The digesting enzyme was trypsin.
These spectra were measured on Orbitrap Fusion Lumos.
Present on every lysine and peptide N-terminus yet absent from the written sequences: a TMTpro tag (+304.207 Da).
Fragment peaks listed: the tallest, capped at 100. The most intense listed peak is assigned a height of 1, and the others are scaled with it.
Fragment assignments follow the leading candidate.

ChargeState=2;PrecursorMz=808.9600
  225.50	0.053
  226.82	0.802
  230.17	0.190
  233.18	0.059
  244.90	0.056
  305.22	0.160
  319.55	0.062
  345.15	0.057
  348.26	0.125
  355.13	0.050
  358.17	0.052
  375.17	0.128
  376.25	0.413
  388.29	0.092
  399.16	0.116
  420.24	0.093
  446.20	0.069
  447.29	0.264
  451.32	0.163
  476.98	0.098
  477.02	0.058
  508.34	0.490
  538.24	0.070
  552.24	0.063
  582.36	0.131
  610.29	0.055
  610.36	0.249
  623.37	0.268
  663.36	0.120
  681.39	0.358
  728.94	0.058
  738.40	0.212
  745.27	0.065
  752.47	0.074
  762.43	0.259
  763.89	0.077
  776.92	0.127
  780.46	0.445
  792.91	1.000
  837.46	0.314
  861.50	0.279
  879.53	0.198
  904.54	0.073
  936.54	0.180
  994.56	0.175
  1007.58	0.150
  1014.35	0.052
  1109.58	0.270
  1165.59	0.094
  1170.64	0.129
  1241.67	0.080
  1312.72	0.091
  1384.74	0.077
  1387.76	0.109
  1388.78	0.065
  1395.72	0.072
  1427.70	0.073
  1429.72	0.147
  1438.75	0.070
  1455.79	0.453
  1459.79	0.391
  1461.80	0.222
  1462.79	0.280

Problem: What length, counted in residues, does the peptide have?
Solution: 10 residues.

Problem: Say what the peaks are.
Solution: 305.22 (intact tag) | 348.26 (a1) | 376.25 (b1) | 447.29 (b2) | 451.32 (y1) | 508.34 (y2) | 582.36 (a3) | 610.36 (b3) | 623.37 (y3) | 681.39 (b4) | 738.40 (y4) | 780.46 (b5) | 837.46 (y5) | 879.53 (b6) | 936.54 (y6) | 994.56 (b7) | 1007.58 (y7) | 1109.58 (b8) | 1170.64 (y8) | 1241.67 (y9)

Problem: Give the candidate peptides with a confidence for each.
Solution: AAYAVVDDGK, 99%

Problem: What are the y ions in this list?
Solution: y1, y2, y3, y4, y5, y6, y7, y8 and y9.

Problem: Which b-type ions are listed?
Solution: b1, b2, b3, b4, b5, b6, b7 and b8.

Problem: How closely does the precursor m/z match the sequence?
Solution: That is an error of -0.8 ppm, since the calculated m/z is 808.9606.